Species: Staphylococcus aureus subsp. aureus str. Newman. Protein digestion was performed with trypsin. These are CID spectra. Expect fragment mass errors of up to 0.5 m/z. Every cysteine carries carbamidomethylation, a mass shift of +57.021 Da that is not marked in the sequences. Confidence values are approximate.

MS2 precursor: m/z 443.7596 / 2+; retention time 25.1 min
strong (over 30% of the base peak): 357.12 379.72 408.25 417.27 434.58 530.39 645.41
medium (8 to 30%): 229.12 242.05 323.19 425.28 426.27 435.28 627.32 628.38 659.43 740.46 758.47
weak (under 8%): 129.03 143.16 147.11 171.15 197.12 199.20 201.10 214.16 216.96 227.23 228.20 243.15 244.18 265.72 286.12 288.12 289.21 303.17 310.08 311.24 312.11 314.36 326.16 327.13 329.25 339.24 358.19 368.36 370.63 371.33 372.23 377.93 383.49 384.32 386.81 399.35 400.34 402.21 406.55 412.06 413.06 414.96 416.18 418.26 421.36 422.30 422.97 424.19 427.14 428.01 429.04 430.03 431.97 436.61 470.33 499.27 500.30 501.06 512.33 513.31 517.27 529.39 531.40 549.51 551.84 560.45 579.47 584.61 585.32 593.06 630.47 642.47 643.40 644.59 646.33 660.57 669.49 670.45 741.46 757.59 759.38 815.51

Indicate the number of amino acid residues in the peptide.
Number of residues: 8.

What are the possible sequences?
AGIDINRK
Match probability: 0.99
Close rivals: none

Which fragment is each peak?
242.05: b3, 265.72: y4(2+), 303.17: y2, 323.19: y5(2+), 339.24: b4-18, 357.12: b4, 358.19: b4 isotope, 379.72: y6(2+), 408.25: y7(2+), 417.27: y3, 418.26: y3 isotope, 434.58: prec-18(2+), 470.33: b5, 512.33: y4-18, 513.31: y4-17, 530.39: y4, 531.40: y4 isotope, 627.32: y5-18, 645.41: y5, 646.33: y5 isotope, 740.46: b7, 758.47: y6, 759.38: y6 isotope

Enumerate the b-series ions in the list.
b3, b4, b5 and b7.

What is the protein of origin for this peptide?
Large ribosomal subunit protein bL20 (rplT, A6QHL2), residues 86 to 93.

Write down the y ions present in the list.
y2, y3, y4, y5, y6 and y7.